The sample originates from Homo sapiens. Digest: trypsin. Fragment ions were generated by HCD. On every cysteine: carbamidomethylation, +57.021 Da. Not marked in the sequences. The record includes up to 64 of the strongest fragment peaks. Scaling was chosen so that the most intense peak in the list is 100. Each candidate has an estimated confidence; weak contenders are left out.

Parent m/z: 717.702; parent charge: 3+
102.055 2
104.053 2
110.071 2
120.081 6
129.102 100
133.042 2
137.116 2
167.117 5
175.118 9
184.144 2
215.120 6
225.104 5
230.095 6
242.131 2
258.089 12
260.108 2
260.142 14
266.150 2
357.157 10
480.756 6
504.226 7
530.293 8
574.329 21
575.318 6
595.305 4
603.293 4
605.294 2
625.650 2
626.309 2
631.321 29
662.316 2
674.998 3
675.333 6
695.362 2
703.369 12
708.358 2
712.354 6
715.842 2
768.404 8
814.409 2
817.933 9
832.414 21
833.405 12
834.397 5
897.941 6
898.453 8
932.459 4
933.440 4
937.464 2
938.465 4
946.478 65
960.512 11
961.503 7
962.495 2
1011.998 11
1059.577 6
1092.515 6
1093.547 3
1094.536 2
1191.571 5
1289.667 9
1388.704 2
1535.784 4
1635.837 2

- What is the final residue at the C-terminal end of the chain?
  Residue: arginine (R).

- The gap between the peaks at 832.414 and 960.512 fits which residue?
  The difference is 128.098, which corresponds to lysine (K), residue mass 128.095.

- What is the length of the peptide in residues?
  Its length is 18 residues.

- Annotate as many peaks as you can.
  175.12 [y1], 574.33 [y5], 703.37 [y6], 832.41 [y7], 960.51 [y8], 480.76 [y8++], 1059.58 [y9], 530.29 [y9++], 1289.67 [y11], 1535.78 [y13], 768.40 [y13++], 817.93 [y14++], 897.94 [y15++], 946.48 [y16++], 631.32 [y16+++], 1012.00 [y17++], 675.00 [y17+++], 260.14 [b2], 1092.52 [b9], 1191.57 [b10], 814.41 [y7-H2O], 937.46 [y16-H2O++], 242.13 [b2-H2O], 230.10 [PC-CO internal], 258.09 [PC internal], 260.11 [CV internal], 357.16 [PCV internal], 504.23 [PCVF internal], 603.29 [PCVFV internal], 102.06 [imm(E)], 104.05 [imm(M)], 120.08 [imm(F)], 133.04 [imm(C(cam))], 675.33 [y17+++ iso1]

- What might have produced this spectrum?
  KMPCVFVTEVKEEPSSKR, firm